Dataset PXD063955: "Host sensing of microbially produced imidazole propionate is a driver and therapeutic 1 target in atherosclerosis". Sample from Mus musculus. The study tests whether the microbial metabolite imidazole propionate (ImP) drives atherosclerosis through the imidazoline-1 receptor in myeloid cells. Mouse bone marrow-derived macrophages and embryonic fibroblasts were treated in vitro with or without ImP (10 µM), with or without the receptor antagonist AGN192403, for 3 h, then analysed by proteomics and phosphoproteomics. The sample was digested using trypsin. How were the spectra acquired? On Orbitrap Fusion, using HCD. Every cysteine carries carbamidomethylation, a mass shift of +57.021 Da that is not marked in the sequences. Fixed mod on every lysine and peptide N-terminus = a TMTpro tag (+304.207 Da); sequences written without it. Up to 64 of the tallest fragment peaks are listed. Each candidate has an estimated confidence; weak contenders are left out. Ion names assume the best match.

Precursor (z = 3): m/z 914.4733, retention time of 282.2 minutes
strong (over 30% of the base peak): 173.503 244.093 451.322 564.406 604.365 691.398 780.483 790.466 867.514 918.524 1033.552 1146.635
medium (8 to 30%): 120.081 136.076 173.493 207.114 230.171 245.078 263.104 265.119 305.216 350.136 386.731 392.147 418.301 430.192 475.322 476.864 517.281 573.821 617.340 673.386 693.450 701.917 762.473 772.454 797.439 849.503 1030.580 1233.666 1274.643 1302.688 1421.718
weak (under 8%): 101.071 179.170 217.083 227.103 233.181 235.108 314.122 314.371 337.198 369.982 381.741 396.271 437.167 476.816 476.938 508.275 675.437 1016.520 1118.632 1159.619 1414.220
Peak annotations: 101.071 is imm Q; 120.081 is imm F; 136.076 is imm Y; 207.114 is int SF-CO; 217.083 is int ES; 235.108 is int SF; 244.093 is int QD; 245.078 is int DE; 263.104 is int FD; 305.216 is cleaved tag; 350.136 is int SFD; 381.741 is y4-H2O^2; 392.147 is int FDE; 418.301 is b1; 430.192 is int SVQD; 437.167 is int SSFD; 451.322 is y1; 475.322 is b2; 564.406 is y2; 604.365 is b3; 673.386 is b4-H2O; 675.437 is y3-H2O; 691.398 is b4; 693.450 is y3; 762.473 is y4-H2O; 772.454 is b5-H2O; 780.483 is y4; 790.466 is b5; 849.503 is y5-H2O; 867.514 is y5; 918.524 is b6; 1016.520 is b7-NH3; 1030.580 is y6; 1033.552 is b7; 1146.635 is b8; 1159.619 is y7; 1233.666 is b9; 1274.643 is y8; 1302.688 is b10-H2O; 1421.718 is y9
Suggested sequence: LGESVQDLSSFDEYSSELK (0.99)
Modifications: only the fixed ones
Formula: C108[13C]14H191N23[15N]4O43
Theoretical neutral mass: 2740.3940 Da
Intensity explained: 77%
Backbone bonds with an ion: 18 of 18
Protein: V-type proton ATPase subunit H (Atp6v1h, Q8BVE3)
Location: 342-360
Measured neutral mass: 2740.398 Da
Residues the ladder does not order: none